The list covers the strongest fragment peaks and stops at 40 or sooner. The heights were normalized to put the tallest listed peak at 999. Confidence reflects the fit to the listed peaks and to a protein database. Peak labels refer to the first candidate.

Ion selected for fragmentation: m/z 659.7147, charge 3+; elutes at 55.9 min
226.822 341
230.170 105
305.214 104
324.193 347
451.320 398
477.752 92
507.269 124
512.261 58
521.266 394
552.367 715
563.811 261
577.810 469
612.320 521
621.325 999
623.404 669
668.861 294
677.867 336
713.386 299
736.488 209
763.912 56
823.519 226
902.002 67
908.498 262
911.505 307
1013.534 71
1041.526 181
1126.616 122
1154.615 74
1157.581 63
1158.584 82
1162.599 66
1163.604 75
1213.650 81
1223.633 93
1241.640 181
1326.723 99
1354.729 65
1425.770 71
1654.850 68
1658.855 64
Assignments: whole tag at 305.214, b3^2 at 324.193, y1 at 451.320, b6^2 at 477.752, b7-H2O^2 at 512.261, b7^2 at 521.266, y2 at 552.367, b8^2 at 577.810, b9-H2O^2 at 612.320, b9^2 at 621.325, y3 at 623.404, b10-H2O^2 at 668.861, b10^2 at 677.867, b11^2 at 713.386, y4 at 736.488, b12^2 at 763.912, y5 at 823.519, a7 at 1013.534, b7 at 1041.526, a8 at 1126.616, b8 at 1154.615, a9 at 1213.650, b9-H2O at 1223.633, b9 at 1241.640, b10 at 1354.729, b11 at 1425.770
Interpretation: [+304.2071]-RADYSGSLSLATK[+304.2071]
Confidence: almost certain, 99%
Modified residues: a TMTpro tag on the N-terminus and a TMTpro tag on K13
Monoisotopic mass: 1976.1188 Da
Protein match: Putative soluble lytic transglycosylase (mltE, Q6MNV6)
Order not shown by the fragments: R1-D3, Y4-G6

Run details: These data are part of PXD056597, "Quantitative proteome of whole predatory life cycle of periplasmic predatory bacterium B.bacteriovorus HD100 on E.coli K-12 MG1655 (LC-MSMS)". The sample material stems from Bdellovibrio bacteriovorus HD100. The sample: strain: HD100 and K-12 MG1655; material: cell pellet; genotype: wild type; medium: Ca/HEPES buffer. Proteins were cut into peptides with trypsin. MS instrument: Orbitrap Fusion Lumos.